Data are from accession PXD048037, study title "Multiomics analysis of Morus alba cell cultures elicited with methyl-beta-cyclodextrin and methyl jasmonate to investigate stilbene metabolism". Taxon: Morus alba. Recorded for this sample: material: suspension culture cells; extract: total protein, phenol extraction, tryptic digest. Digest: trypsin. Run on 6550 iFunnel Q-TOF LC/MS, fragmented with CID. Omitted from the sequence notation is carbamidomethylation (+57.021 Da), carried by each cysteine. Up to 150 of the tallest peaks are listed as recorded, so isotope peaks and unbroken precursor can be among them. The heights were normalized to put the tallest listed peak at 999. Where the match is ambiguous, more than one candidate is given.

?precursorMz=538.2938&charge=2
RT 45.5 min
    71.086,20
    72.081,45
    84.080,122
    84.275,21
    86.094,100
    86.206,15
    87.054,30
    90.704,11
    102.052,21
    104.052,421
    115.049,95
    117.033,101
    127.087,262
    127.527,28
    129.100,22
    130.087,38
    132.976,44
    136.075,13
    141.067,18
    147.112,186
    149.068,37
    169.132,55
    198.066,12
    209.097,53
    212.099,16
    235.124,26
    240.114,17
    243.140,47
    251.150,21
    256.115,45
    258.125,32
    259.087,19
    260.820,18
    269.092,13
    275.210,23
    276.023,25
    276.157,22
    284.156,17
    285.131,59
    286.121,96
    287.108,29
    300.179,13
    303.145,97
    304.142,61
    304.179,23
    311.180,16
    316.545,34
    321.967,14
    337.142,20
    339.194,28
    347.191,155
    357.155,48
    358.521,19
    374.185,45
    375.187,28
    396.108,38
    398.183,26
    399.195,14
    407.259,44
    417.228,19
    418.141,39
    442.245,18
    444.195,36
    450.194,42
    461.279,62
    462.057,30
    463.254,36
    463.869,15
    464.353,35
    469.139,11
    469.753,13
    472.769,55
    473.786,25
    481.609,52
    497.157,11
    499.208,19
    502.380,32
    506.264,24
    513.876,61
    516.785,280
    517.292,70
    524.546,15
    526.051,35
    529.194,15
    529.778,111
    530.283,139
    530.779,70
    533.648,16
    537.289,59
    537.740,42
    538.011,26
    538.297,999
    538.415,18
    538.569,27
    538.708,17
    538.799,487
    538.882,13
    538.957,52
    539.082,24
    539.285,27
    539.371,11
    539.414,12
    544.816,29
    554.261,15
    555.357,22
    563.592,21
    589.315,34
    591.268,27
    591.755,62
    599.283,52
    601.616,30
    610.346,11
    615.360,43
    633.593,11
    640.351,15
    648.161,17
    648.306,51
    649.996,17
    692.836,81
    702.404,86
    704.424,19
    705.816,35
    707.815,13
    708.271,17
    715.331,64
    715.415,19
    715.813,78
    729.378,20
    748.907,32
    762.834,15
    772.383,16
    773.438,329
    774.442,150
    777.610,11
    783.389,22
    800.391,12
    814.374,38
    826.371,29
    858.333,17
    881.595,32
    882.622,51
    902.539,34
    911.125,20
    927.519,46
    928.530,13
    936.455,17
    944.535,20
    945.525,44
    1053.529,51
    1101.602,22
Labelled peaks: imm. M 104.052, y7 773.438, y1 147.112, y3 347.191, y7 M+1 774.442, precursor-NH3²⁺ M+1 530.283, imm. K-NH3 84.080, precursor-NH3²⁺ 529.778, imm. L/I 86.094, b2 303.145, b2-NH3 286.121, y6 702.404, y8²⁺ 472.769, b5-NH3 599.283, b3-NH3 357.155, y8-NH3 927.519, b3 374.185, y1-NH3 130.087, y5 589.315, b7-NH3 783.389, y2 276.157, y8 944.535, y8-NH3 M+1 928.530
Candidate: MK[Carbamyl]ALEIAEK, probability 0.90
PTMs: carbamylation on K2
Elemental formula: C46H82N12O15S
Calculated mass: 1074.5743 Da
Precursor error: -1.2 ppm
Intensity explained: 29%
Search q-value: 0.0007
From protein: 2,3-bisphosphoglycerate-independent phosphoglycerate mutase (L484_022764, W9SCE4)
Order not shown by the fragments: E5-I6